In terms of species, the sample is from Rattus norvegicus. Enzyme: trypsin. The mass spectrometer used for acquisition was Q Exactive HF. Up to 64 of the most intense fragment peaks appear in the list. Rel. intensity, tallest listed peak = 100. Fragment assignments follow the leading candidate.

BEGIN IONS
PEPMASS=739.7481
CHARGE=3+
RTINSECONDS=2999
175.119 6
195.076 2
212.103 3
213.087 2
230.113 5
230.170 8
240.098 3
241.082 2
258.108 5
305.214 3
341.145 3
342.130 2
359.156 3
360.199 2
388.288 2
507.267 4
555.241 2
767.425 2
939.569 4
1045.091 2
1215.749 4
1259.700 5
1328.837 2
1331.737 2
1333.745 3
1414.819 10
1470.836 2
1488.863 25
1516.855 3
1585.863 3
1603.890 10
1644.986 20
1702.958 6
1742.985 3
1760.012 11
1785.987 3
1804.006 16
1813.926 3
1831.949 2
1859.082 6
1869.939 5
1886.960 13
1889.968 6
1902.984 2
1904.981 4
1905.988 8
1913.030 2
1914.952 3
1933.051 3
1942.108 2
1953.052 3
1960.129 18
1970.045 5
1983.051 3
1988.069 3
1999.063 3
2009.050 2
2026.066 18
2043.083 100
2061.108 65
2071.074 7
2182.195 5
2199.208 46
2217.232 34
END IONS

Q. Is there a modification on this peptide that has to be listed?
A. Yes. Modification list: carbamidomethylation on C6, a TMTpro tag on K8 and a TMTpro tag on K9.

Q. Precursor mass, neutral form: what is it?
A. By the relation M = (m/z − 1.00728) × 3, M is 2216.222 Da.

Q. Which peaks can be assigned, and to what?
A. [(2217.232, "p"), (1644.986, "y_8"), (1960.129, "y_11"), (1760.012, "y_9"), (1859.082, "y_10"), (175.119, "y_1"), (230.113, "a_2"), (258.108, "b_2"), (507.267, "y_4"), (939.569, "y_5"), (341.145, "b_3-H2O"), (240.098, "b_2-H2O"), (359.156, "b_3"), (305.214, "intact tag"), (1742.985, "y_9-NH3"), (555.241, "b_5-H2O"), (1045.091, "y_12^2+"), (360.199, "y_3"), (241.082, "b_2-NH3"), (1942.108, "y_11-H2O"), (342.130, "b_3-NH3")]

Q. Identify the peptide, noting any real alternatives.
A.
  QETVDC(+57.02)LK(+304.21)K(+304.21)FNAR (confidence 0.99)

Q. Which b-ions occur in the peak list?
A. b2 and b3.

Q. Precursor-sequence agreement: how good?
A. The mass error is -0.4 ppm, as the calculated m/z is 739.7484.

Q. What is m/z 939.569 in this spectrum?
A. The ion observed at m/z 939.569 is y_5. It represents the last 5 residues (KFNAR), charge 1+.